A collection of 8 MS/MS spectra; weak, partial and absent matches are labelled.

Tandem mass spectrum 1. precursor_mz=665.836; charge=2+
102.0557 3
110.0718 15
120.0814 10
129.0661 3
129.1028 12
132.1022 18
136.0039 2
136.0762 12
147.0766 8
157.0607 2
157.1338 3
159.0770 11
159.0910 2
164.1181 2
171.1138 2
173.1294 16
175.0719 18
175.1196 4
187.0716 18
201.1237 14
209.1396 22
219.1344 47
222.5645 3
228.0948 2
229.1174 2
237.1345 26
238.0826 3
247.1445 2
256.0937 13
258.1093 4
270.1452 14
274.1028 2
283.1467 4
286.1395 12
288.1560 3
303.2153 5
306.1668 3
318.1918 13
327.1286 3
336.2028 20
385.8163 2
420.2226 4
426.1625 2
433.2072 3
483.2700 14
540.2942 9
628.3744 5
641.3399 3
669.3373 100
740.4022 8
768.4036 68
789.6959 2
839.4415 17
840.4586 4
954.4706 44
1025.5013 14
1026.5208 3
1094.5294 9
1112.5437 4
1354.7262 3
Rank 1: HVVFGEVADASSL
Match confidence: 0.99
Not ruled out: none close
Marked peaks:
102.0557 3 E immonium
110.0718 15 H immonium
120.0814 10 F immonium
129.0661 3 ?
129.1028 12 ?
132.1022 18 y1
136.0039 2 ?
136.0762 12 ?
147.0766 8 SS-28 internal
157.0607 2 SS-18 internal
157.1338 3 ?
159.0770 11 AS internal
159.0910 2 ?
164.1181 2 ?
171.1138 2 VA internal
173.1294 16 ?
175.0719 18 SS internal
175.1196 4 ?
187.0716 18 GE internal
201.1237 14 y2-18
209.1396 22 a2
219.1344 47 y2
222.5645 3 ?
228.0948 2 ?
229.1174 2 EV internal
237.1345 26 b2
238.0826 3 ?
247.1445 2 VF internal
256.0937 13 DAS-18 internal
258.1093 4 ADA internal
270.1452 14 ?
274.1028 2 DAS internal
283.1467 4 ?
286.1395 12 GEV internal
288.1560 3 y3-18
303.2153 5 ?
306.1668 3 y3
318.1918 13 b3-18
327.1286 3 ?
336.2028 20 b3
385.8163 2 ?
420.2226 4 b8^2
426.1625 2 ?
433.2072 3 VFGE internal
483.2700 14 b4
540.2942 9 b5
628.3744 5 ?
641.3399 3 a6
669.3373 100 b6
740.4022 8 ?
768.4036 68 b7
789.6959 2 ?
839.4415 17 b8
840.4586 4 ?
954.4706 44 b9
1025.5013 14 b10
1026.5208 3 ?
1094.5294 9 y11
1112.5437 4 b11
1354.7262 3 ?

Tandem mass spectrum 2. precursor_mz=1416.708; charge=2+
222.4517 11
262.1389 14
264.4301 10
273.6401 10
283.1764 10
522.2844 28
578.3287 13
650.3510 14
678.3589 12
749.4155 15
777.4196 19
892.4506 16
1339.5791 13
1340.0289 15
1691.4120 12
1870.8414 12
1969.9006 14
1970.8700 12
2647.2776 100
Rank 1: IAPPAQGQVVDYEDLANTEAVQFLDK picked at isotope +1
Match confidence: 0.90
Not ruled out: none close
Marked peaks:
222.4517 11 ?
262.1389 14 y2
264.4301 10 ?
273.6401 10 ?
283.1764 10 ?
522.2844 28 y4
578.3287 13 b6
650.3510 14 y5
678.3589 12 ?
749.4155 15 y6
777.4196 19 ?
892.4506 16 ?
1339.5791 13 ?
1340.0289 15 ?
1691.4120 12 ?
1870.8414 12 y16
1969.9006 14 y17
1970.8700 12 ?
2647.2776 100 y24

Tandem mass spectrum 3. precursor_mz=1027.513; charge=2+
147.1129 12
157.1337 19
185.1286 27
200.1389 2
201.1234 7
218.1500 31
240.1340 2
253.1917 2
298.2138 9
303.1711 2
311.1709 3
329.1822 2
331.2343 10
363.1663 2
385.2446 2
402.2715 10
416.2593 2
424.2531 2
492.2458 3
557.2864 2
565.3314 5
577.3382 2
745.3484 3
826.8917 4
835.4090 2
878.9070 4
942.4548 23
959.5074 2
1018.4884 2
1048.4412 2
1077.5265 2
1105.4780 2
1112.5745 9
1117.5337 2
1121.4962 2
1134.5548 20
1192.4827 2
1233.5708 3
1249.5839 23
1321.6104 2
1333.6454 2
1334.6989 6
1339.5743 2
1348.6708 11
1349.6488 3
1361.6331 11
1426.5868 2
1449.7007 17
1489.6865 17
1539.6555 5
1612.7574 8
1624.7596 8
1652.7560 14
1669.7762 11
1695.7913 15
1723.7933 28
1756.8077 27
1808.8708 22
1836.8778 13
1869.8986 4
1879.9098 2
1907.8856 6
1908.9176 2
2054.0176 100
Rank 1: ALLSGYTVDGSFQQYAIAK, carrying a sodium ion in place of a proton (+21.982 Da) at an undetermined site
Match confidence: 0.90
Not ruled out: none close
Marked peaks:
147.1129 12 y1
157.1337 19 a2
185.1286 27 b2
200.1389 2 y2-18
201.1234 7 y2-17
218.1500 31 y2
240.1340 2 ?
253.1917 2 ?
298.2138 9 b3
303.1711 2 ?
311.1709 3 ?
329.1822 2 ?
331.2343 10 y3
363.1663 2 SFQ internal
385.2446 2 b4
402.2715 10 y4
416.2593 2 ?
424.2531 2 b5-18
492.2458 3 ?
557.2864 2 ?
565.3314 5 y5
577.3382 2 ?
745.3484 3 ?
826.8917 4 ?
835.4090 2 ?
878.9070 4 y16^2
942.4548 23 b9
959.5074 2 ?
1018.4884 2 ?
1048.4412 2 ?
1077.5265 2 ?
1105.4780 2 ?
1112.5745 9 y10
1117.5337 2 ?
1121.4962 2 ?
1134.5548 20 ?
1192.4827 2 ?
1233.5708 3 b12
1249.5839 23 y11
1321.6104 2 ?
1333.6454 2 a13
1334.6989 6 ?
1339.5743 2 ?
1348.6708 11 ?
1349.6488 3 ?
1361.6331 11 b13
1426.5868 2 ?
1449.7007 17 y13
1489.6865 17 b14
1539.6555 5 ?
1612.7574 8 y14
1624.7596 8 a15
1652.7560 14 b15
1669.7762 11 y15
1695.7913 15 a16
1723.7933 28 b16
1756.8077 27 y16
1808.8708 22 ?
1836.8778 13 b17
1869.8986 4 y17
1879.9098 2 ?
1907.8856 6 ?
1908.9176 2 ?
2054.0176 100 precursor

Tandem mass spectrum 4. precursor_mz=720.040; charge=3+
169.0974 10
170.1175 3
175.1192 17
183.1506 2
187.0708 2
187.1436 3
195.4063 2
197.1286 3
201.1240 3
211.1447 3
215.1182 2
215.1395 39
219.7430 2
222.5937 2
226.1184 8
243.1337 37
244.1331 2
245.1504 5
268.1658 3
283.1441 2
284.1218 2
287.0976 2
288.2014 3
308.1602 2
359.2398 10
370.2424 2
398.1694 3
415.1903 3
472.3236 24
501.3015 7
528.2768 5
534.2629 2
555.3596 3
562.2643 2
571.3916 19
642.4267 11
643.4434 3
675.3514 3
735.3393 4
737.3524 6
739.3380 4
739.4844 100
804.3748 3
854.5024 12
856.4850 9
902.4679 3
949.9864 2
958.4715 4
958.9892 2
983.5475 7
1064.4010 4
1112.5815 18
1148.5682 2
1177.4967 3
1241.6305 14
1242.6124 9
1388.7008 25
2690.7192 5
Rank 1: IELN[Deamidated]GNKFEEEDPAVIALR
Match confidence: 0.80
Not ruled out: IELNGN[Deamidated]KFEEEDPAVIALR [0.10]
Marked peaks (first sequence):
169.0974 10 PA internal
170.1175 3 ?
175.1192 17 y1
183.1506 2 ?
187.0708 2 ?
187.1436 3 ?
195.4063 2 ?
197.1286 3 ?
201.1240 3 ?
211.1447 3 ?
215.1182 2 ?
215.1395 39 a2
219.7430 2 ?
222.5937 2 ?
226.1184 8 ?
243.1337 37 b2
244.1331 2 ?
245.1504 5 ?
268.1658 3 PAV internal
283.1441 2 ?
284.1218 2 DPA internal
287.0976 2 N[Deamidated]GN internal
288.2014 3 y2
308.1602 2 ?
359.2398 10 y3
370.2424 2 y7^2
398.1694 3 ?
415.1903 3 N[Deamidated]GNK internal
472.3236 24 y4
501.3015 7 ?
528.2768 5 ?
534.2629 2 ?
555.3596 3 ?
562.2643 2 ?
571.3916 19 y5
642.4267 11 y6
643.4434 3 ?
675.3514 3 ?
735.3393 4 ?
737.3524 6 ?
739.3380 4 ?
739.4844 100 y7
804.3748 3 ?
854.5024 12 y8
856.4850 9 ?
902.4679 3 ?
949.9864 2 y17-17^2
958.4715 4 ?
958.9892 2 ?
983.5475 7 y9
1064.4010 4 ?
1112.5815 18 y10
1148.5682 2 ?
1177.4967 3 ?
1241.6305 14 y11
1242.6124 9 ?
1388.7008 25 y12
2690.7192 5 ?

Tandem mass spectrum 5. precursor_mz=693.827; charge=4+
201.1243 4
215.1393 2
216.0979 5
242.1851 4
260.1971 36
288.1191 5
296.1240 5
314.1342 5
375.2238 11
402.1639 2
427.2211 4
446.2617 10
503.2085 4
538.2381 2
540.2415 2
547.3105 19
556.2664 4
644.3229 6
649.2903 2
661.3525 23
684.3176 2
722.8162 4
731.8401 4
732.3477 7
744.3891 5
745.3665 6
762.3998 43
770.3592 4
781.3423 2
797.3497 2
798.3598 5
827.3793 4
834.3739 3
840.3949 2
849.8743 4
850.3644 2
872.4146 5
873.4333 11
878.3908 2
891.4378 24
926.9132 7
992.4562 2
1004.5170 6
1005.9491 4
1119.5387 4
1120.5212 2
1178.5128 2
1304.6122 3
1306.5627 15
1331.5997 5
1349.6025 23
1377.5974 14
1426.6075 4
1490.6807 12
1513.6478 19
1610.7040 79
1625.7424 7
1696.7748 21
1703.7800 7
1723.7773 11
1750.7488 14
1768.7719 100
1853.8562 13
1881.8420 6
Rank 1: ASPSELEQNIAQALYDLETNTADLK plus a calcium ion in place of two protons (+37.947 Da), site not determined
Match confidence: 0.90
Not ruled out: none close
Marked peaks:
201.1243 4 ?
215.1393 2 ?
216.0979 5 TN internal
242.1851 4 y2-18
260.1971 36 y2
288.1191 5 TAD internal
296.1240 5 ?
314.1342 5 ?
375.2238 11 y3
402.1639 2 NTAD internal
427.2211 4 ?
446.2617 10 y4
503.2085 4 ?
538.2381 2 ?
540.2415 2 ?
547.3105 19 y5
556.2664 4 ?
644.3229 6 y6-17
649.2903 2 ?
661.3525 23 y6
684.3176 2 ?
722.8162 4 ?
731.8401 4 ?
732.3477 7 ?
744.3891 5 y7-18
745.3665 6 y7-17
762.3998 43 y7
770.3592 4 ?
781.3423 2 ?
797.3497 2 ?
798.3598 5 ?
827.3793 4 ?
834.3739 3 ?
840.3949 2 ?
849.8743 4 ?
850.3644 2 ?
872.4146 5 ?
873.4333 11 y8-18
878.3908 2 ?
891.4378 24 y8
926.9132 7 ?
992.4562 2 ?
1004.5170 6 ?
1005.9491 4 ?
1119.5387 4 ?
1120.5212 2 ?
1178.5128 2 ?
1304.6122 3 ?
1306.5627 15 b12
1331.5997 5 ?
1349.6025 23 a13
1377.5974 14 b13
1426.6075 4 ?
1490.6807 12 b14
1513.6478 19 ?
1610.7040 79 ?
1625.7424 7 ?
1696.7748 21 ?
1703.7800 7 ?
1723.7773 11 ?
1750.7488 14 b16-18
1768.7719 100 b16
1853.8562 13 a17
1881.8420 6 b17

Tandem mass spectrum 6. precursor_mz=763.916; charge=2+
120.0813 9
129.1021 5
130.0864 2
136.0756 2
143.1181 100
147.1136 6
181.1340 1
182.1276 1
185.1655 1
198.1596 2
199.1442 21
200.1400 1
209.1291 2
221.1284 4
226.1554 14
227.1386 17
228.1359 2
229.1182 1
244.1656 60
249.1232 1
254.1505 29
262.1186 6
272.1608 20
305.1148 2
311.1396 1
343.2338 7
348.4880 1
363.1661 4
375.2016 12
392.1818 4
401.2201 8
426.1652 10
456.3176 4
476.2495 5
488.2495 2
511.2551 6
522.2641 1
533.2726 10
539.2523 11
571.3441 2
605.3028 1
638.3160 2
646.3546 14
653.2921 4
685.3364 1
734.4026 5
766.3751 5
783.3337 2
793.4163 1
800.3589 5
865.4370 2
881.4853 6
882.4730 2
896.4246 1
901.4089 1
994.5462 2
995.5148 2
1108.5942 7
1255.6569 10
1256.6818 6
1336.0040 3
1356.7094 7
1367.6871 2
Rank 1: [Carbamidomethyl]-ITFNLFYDIVPK
Match confidence: 0.90
Not ruled out: none close
Marked peaks:
120.0813 9 F immonium
129.1021 5 y1-18
130.0864 2 y1-17
136.0756 2 Y immonium
143.1181 100 a1
147.1136 6 y1
181.1340 1 ?
182.1276 1 ?
185.1655 1 ?
198.1596 2 ?
199.1442 21 ?
200.1400 1 NL-28 internal
209.1291 2 ?
221.1284 4 TF-28 internal
226.1554 14 y2-18
227.1386 17 y2-17
228.1359 2 NL internal
229.1182 1 DI internal
244.1656 60 y2
249.1232 1 TF internal
254.1505 29 b2-18
262.1186 6 FN internal
272.1608 20 b2
305.1148 2 ?
311.1396 1 FY internal
343.2338 7 y3
348.4880 1 ?
363.1661 4 TFN internal
375.2016 12 FNL internal
392.1818 4 YDI internal
401.2201 8 b3-18
426.1652 10 FYD internal
456.3176 4 y4
476.2495 5 TFNL internal
488.2495 2 ?
511.2551 6 ?
522.2641 1 ?
533.2726 10 b4
539.2523 11 LFYD internal
571.3441 2 y5
605.3028 1 ?
638.3160 2 ?
646.3546 14 b5
653.2921 4 ?
685.3364 1 ?
734.4026 5 y6
766.3751 5 ?
783.3337 2 ?
793.4163 1 b6
800.3589 5 ?
865.4370 2 ?
881.4853 6 y7
882.4730 2 ?
896.4246 1 ?
901.4089 1 ?
994.5462 2 y8
995.5148 2 ?
1108.5942 7 y9
1255.6569 10 y10
1256.6818 6 ?
1336.0040 3 ?
1356.7094 7 y11
1367.6871 2 ?

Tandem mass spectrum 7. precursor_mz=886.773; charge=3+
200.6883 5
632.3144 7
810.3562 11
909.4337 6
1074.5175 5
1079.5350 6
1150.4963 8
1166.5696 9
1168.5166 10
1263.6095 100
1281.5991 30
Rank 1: DGIDPHDFASLLIPSGLVC[Carbamidomethyl]FDNVR picked at isotope +1
Match confidence: 0.90
Not ruled out: none close
Marked peaks:
200.6883 5 ?
632.3144 7 y11^2
810.3562 11 y6
909.4337 6 y7
1074.5175 5 ?
1079.5350 6 y9
1150.4963 8 b11-18
1166.5696 9 y10
1168.5166 10 b11
1263.6095 100 y11
1281.5991 30 b12

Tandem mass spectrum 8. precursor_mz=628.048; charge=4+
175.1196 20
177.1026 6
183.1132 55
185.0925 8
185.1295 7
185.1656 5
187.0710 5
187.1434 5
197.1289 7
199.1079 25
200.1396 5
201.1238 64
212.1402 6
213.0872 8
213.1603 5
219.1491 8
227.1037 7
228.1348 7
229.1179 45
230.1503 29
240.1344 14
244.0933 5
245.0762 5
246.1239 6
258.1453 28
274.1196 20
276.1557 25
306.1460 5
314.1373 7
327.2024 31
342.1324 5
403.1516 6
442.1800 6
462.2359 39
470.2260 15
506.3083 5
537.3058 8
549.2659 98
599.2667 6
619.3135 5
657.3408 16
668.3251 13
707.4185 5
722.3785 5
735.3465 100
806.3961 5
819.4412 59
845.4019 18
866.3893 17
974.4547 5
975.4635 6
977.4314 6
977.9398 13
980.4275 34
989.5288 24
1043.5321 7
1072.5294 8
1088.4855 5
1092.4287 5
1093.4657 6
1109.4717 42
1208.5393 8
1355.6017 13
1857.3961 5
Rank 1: LDPTKPEDKEFVENMWSWEK picked at isotope +1
Match confidence: 0.99
Not ruled out: none close
Marked peaks:
175.1196 20 ?
177.1026 6 ?
183.1132 55 ?
185.0925 8 DP-28 internal
185.1295 7 ?
185.1656 5 ?
187.0710 5 ?
187.1434 5 ?
197.1289 7 ?
199.1079 25 PT internal
200.1396 5 ?
201.1238 64 a2
212.1402 6 TK-18 internal
213.0872 8 DP internal
213.1603 5 ?
219.1491 8 ?
227.1037 7 PE internal
228.1348 7 ?
229.1179 45 b2
230.1503 29 TK internal
240.1344 14 ?
244.0933 5 EN internal
245.0762 5 ED internal
246.1239 6 WS-28 internal
258.1453 28 y2-18
274.1196 20 WS internal
276.1557 25 y2
306.1460 5 ?
314.1373 7 ?
327.2024 31 PTK internal
342.1324 5 ?
403.1516 6 ?
442.1800 6 ?
462.2359 39 y3
470.2260 15 KPED internal
506.3083 5 ?
537.3058 8 b5-18
549.2659 98 y4
599.2667 6 PEDKE internal
619.3135 5 ?
657.3408 16 ?
668.3251 13 PTKPED internal
707.4185 5 ?
722.3785 5 ?
735.3465 100 y5
806.3961 5 ?
819.4412 59 ?
845.4019 18 ?
866.3893 17 y6
974.4547 5 ?
975.4635 6 ?
977.4314 6 y15^2
977.9398 13 y15^2 iso1
980.4275 34 y7
989.5288 24 ?
1043.5321 7 ?
1072.5294 8 ?
1088.4855 5 ?
1092.4287 5 ?
1093.4657 6 ?
1109.4717 42 y8
1208.5393 8 y9
1355.6017 13 y10
1857.3961 5 ?

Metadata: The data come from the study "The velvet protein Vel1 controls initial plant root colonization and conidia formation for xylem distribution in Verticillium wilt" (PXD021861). Sampled organism(s): Verticillium dahliae JR2. The study characterises the four velvet proteins of the plant-pathogenic fungus Verticillium dahliae (Vel1, Vel2, Vel3, Vos1) in development, secondary metabolism and tomato infection. For the proteomics part, GFP-tagged velvet proteins were affinity-purified from vegetative mycelium with GFP-Trap beads and compared with free GFP and wild-type controls to find interaction partners. Protease: trypsin. Measured on Q Exactive HF. Multiply charged fragments may be listed at their singly charged m/z, since the data were charge-deconvoluted.